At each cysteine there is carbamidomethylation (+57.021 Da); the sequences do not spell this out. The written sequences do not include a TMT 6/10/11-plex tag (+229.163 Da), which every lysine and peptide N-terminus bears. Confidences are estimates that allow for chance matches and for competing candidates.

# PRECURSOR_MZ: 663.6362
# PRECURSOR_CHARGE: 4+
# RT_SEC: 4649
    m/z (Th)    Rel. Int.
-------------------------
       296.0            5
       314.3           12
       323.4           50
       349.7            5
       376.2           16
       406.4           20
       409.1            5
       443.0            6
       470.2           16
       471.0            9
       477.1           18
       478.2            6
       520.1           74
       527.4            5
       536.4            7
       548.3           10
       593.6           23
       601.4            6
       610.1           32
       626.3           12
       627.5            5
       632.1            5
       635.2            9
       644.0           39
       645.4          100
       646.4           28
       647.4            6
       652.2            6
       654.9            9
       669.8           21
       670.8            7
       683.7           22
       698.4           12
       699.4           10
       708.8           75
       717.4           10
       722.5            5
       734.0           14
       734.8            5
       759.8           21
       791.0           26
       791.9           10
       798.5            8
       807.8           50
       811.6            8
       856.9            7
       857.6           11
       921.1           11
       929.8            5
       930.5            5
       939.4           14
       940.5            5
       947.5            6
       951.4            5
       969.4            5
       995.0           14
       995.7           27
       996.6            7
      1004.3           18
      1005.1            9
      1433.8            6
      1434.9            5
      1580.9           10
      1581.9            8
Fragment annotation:
* 323.4 = y_4++
* 349.7 = b_4++
* 376.2 = y_1+
* 406.4 = b_5++
* 470.2 = b_6++
* 520.1 = b_7++
* 536.4 = y_8++
* 548.3 = y_3+
* 610.1 = y_9++
* 644.0 = b_9++
* 645.4 = y_4+
* 646.4 = y_4+ isotope
* 683.7 = y_10++
* 698.4 = b_4+
* 708.8 = b_10-H2O++ or b_10-NH3++
* 717.4 = b_10++
* 734.0 = y_11++
* 791.0 = b_11++
* 798.5 = y_12-H2O++
* 807.8 = y_12++
* 811.6 = b_5+
* 856.9 = y_13++
* 921.1 = y_14++
* 939.4 = b_6+
* 940.5 = b_6+ isotope
* 947.5 = b_14++
* 995.0 = b_15-H2O++
* 1004.3 = b_15++
* 1433.8 = b_10+
* 1434.9 = b_10+ isotope
* 1580.9 = b_11+
* 1581.9 = b_11+ isotope
Putative peptide: VLQQLQVFTFFPESLPATK
Probability: 99%
Chemical formula: C121[13C]8H201N25[15N]2O32; Precursor mass error: +0.6 ppm; Explained intensity: 71%; Bond coverage: 12 of 18; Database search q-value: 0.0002; Protein match: Dynamin-binding protein (DNMBP, Q6XZF7); Position in protein: 1228-1246

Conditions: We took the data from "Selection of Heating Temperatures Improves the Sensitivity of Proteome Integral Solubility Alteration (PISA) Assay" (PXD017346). Sample organism: Homo sapiens. Sample conditions: material: cell line lysate. Digestion was done with trypsin. Note that the data were acquired on Orbitrap Fusion with CID fragmentation. Low-resolution MS/MS; allow 0.5 m/z on fragment masses.